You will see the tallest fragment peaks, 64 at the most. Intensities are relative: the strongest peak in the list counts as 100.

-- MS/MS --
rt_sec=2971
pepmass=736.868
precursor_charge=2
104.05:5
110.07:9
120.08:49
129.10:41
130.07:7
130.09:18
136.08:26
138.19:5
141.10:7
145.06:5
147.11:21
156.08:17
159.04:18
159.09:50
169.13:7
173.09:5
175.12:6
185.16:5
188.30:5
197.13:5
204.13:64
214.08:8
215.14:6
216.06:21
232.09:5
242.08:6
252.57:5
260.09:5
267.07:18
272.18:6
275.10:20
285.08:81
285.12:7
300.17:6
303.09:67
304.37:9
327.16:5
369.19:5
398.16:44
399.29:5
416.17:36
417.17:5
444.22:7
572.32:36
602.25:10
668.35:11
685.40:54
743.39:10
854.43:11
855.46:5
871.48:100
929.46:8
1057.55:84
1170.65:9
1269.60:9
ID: [+43.0058]-DGSLWWLRPDGK - 90%
Modified residues: carbamylation on the N-terminus
Calculated monoisotopic mass: 1471.7208 Da
Explained intensity: 70%
Bond coverage: 9 of 11
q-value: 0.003
Order not shown by the fragments: R8-D10
Peak annotations: 129.10 (y1-H2O), 130.09 (y1-NH3), 145.06 (internal-GS), 147.11 (y1), 159.04 (b1), 159.09 (W immonium), 204.13 (y2), 216.06 (b2), 272.18 (internal-LW-CO), 275.10 (a3), 285.08 (b3-H2O), 300.17 (internal-LW), 303.09 (b3), 369.19 (internal-RPD), 398.16 (b4-H2O), 572.32 (y5), 602.25 (b5), 685.40 (y6), 871.48 (y7), 1057.55 (y8), 1170.65 (y9), 1269.60 (b10)

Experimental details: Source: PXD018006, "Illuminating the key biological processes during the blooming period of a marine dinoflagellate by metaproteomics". The sample was sourced from Prorocentrum donghaiense. Sample conditions: material: cells (field phytoplankton); setting: coastal sea, dinoflagellate bloom area; extract: tryptic peptides, high-pH reversed-phase fraction. Proteins were subjected to digestion with trypsin. MS2 spectra: HCD, acquired on Q Exactive HF.